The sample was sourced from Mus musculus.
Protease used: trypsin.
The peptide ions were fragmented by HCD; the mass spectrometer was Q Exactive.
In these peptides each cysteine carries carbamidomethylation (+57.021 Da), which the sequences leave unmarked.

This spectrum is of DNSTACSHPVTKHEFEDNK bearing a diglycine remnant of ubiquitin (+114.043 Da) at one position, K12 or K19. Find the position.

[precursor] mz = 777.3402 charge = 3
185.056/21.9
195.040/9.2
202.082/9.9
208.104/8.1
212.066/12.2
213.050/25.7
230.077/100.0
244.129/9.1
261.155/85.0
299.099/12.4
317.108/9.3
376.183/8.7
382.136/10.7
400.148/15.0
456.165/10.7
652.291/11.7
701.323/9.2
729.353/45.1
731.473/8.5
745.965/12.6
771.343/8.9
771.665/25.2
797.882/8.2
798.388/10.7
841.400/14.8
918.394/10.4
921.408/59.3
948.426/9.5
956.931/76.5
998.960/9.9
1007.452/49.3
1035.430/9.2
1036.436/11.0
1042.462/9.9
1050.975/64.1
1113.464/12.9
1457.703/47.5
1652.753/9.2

Site: K12. Peptide: DNSTACSHPVTK(+114.04)HEFEDNK. The assignment to K12 agrees with y3 at 376.183, y5 at 652.291 and y7 at 918.394, while the assignment to K19 does not.

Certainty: firm, 99%
Explained peaks: y2 = 261.16, y3 = 376.18, y5 = 652.29, y7 = 918.39, y11 = 1457.70, y11²⁺ = 729.35, y12²⁺ = 797.88, y13²⁺ = 841.40, y14²⁺ = 921.41, y15²⁺ = 956.93, y16²⁺ = 1007.45, y17²⁺ = 1050.98, b2 = 230.08, b3 = 317.11, b17²⁺ = 1035.43, y2-NH3 = 244.13, y15-NH3²⁺ = 948.43, y17-NH3²⁺ = 1042.46, b2-H2O = 212.07, b2-NH3 = 213.05, b3-H2O = 299.10, b4-H2O = 400.15, a2 = 202.08, p-H2O³⁺ = 771.34, p-NH3³⁺ = 771.67, int ACSH = 456.17, y12²⁺ 13C = 798.39